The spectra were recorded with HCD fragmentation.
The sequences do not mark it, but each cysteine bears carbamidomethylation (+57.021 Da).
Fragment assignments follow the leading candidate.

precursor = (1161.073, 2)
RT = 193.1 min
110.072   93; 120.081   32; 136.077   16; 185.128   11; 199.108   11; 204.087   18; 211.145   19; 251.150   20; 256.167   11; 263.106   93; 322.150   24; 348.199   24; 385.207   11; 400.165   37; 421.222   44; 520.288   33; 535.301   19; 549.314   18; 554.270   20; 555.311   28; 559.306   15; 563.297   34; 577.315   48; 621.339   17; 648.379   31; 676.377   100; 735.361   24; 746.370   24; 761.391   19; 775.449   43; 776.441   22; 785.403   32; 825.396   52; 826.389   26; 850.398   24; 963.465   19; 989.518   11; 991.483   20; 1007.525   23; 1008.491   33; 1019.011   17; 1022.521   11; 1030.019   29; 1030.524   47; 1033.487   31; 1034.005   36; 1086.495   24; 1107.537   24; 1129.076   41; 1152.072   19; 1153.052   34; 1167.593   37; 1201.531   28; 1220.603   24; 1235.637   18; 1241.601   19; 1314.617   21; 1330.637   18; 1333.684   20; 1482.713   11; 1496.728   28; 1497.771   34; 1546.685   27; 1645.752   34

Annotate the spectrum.
263.106	y2
400.165	y3
825.396	y7
1086.495	y9
1201.531	y10
1314.617	y11
1546.685	y13
1645.752	y14
1033.487	y18²⁺
256.167	b3
577.315	b6
676.377	b7
775.449	b8
1007.525	b10
1235.637	b12
1496.728	b14
1030.019	b19²⁺
199.108	y2-CH4SO
563.297	y5-CH4SO
761.391	y7-CH4SO
559.306	b6-H2O
989.518	b10-H2O
549.314	a6
648.379	a7
1129.076	p-CH4SO²⁺
1152.072	p-H2O²⁺
185.128	internal-AL
211.145	internal-LP
251.150	internal-LH
322.150	internal-PSH
421.222	internal-PSHV
520.288	internal-PSHVV
621.339	internal-PSHVVT
110.072	Imm-H
120.081	Imm-F
1030.524	b19²⁺ M+1

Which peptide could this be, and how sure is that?
AALPSHVVTMLDNFPTNLHPM(+15.99) (99%)

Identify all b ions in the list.
b3, b6, b7, b8, b10, b12, b14 and b19.

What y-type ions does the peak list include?
y2, y3, y7, y9, y10, y11, y13, y14 and y18.

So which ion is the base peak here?
Identity of m/z 676.377: b7 - the first 7 residues (AALPSHV), charge 1+.